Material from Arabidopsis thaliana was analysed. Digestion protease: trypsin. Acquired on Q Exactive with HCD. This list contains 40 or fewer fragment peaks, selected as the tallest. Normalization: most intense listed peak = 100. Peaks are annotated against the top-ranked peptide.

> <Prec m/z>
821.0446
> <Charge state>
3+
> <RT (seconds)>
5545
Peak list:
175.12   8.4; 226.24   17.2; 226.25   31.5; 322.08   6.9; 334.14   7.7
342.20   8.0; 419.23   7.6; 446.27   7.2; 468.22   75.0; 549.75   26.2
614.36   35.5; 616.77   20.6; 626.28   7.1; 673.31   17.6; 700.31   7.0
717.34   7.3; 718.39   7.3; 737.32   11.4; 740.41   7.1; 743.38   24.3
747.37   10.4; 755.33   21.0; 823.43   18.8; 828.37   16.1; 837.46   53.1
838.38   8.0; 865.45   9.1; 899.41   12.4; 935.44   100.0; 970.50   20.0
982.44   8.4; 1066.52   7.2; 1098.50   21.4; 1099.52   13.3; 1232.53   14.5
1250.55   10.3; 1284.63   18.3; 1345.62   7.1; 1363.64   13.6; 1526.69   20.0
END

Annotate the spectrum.
175.12 y(1); 446.27 y(4); 614.36 y(6); 838.38 y(8); 935.44 y(9); 468.22 y(9)²⁺; 1098.50 y(10); 549.75 y(10)²⁺; 700.31 b(6); 828.37 b(7); 899.41 b(8); 1250.55 b(11); 1363.64 b(12); 1526.69 b(13); 342.20 y(7)-H3PO4²⁺; 740.41 y(8)-H3PO4; 837.46 y(9)-H3PO4; 419.23 y(9)-H3PO4²⁺; 982.44 b(9)-H2O; 1232.53 b(11)-H2O; 616.77 b(11)-H2O²⁺; 1345.62 b(12)-H2O; 673.31 b(12)-H2O²⁺; 755.33 b(13)-NH3²⁺; 322.08 int(PGS(ph))

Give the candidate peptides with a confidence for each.
1. GHYNDLQATYSLYPGS(ph)PASALR, probability 99%

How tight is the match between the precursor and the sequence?
Taking 821.0443 as the calculated m/z, the error equals +0.4 ppm.

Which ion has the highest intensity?
The peak at m/z 935.44 comes from y(9), that is, the last 9 residues (PGSPASALR), charge 1+.